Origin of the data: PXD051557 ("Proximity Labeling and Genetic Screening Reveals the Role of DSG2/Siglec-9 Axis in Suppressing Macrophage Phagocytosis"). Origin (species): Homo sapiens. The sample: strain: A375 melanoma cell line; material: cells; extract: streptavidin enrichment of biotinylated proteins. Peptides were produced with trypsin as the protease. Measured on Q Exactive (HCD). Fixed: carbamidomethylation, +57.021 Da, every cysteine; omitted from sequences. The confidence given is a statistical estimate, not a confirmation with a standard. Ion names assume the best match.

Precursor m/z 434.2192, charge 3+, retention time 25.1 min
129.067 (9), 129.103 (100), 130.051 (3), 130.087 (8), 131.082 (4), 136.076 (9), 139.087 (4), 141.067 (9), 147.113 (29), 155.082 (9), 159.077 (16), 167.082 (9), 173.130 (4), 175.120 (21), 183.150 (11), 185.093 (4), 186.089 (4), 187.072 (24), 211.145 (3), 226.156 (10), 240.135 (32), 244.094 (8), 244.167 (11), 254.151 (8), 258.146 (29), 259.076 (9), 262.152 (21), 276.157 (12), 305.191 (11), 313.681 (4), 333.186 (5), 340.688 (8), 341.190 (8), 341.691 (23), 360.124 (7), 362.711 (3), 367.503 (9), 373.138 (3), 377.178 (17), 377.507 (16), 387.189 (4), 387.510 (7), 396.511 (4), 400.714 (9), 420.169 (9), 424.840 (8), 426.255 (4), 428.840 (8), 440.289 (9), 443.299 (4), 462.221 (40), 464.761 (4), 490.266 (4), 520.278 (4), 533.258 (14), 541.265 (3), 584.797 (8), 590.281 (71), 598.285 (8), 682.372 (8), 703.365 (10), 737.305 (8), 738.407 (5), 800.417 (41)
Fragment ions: 147.113 = y1 +K | 276.157 = y2 +E | 462.221 = y4 +GE | 533.258 = y5 +A | 590.281 = y6 +G | 703.365 = y7 +I | 800.417 = y8 +P | 400.714 = y8++ | 464.761 = y9++ +K | 244.094 = b3 +GGE | 373.138 = b4 +E | 598.285 = b6 +KP | 129.103 = y1-H2O | 130.087 = y1-NH3 | 258.146 = y2-H2O | 387.189 = y3-H2O | 520.278 = y10-H2O++ | 584.797 = y11-H2O++ | 186.089 = int GAG
First choice: GGEEKPIGAGEEK (very strong, 99%)
Modified residues: none | Molecular formula: C54H89N15O22 | Precursor error: +3.9 ppm | Bond coverage: 9 of 12 | Taxon: Homo sapiens | Order not shown by the fragments: G1-E3, G10-E11